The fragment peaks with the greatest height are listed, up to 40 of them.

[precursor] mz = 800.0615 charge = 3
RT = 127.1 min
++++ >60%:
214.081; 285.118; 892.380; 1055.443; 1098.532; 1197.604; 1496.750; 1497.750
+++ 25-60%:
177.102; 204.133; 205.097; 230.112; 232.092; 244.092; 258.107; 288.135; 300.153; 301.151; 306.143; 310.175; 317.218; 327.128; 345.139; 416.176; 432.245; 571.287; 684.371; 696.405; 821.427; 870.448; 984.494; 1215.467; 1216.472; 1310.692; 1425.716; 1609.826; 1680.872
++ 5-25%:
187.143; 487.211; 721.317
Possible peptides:
1. SGSAADTQAIADIVNYHLNFYK, probability 0.99
Theoretical neutral mass: 2397.1601 Da | Precursor error: +1.1 ppm | Protein match: Proteasome subunit beta (MEDL_34895, A0A8S3SNE4) | Order taken from the database: S1-S3, A4-Q8, N19-F20, Y21-K22
Peak identities: 310.175 y2 | 571.287 y4 | 684.371 y5 | 821.427 y6 | 984.494 y7 | 1098.532 y8 | 1197.604 y9 | 1310.692 y10 | 1425.716 y11 | 1496.750 y12 | 1609.826 y13 | 1680.872 y14 | 232.092 b3 | 214.081 b3-H2O | 285.118 b4-H2O | 230.112 internal TQ | 258.107 internal AAD | 300.153 internal IAD | 301.151 internal TQA | 327.128 internal DTQ-H2O | 345.139 internal DTQ | 416.176 internal ADTQ | 1497.750 y12 isotope
Likely also present: GFTLDQFMNQC(+57.02)YGNC(+57.02)EDLGK/3 at m/z 799.67, with 204.133 y2 | 205.097 b2 | 306.143 b3 | 317.218 y3 | 432.245 y4 | 721.317 y6 | 892.380 y8 | 1055.443 y9 | 1215.467 y10

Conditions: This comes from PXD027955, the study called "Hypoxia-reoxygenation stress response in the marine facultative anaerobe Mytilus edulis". Sample species: Mytilus edulis. Recorded for this sample: material: digestive gland mitochondria; extract: phosphoprotein enrichment; treatment: hypoxia-reoxygenation (10 min anoxia, 15 min reoxygenation). Protease for the digest: trypsin. Which instrument? Q Exactive.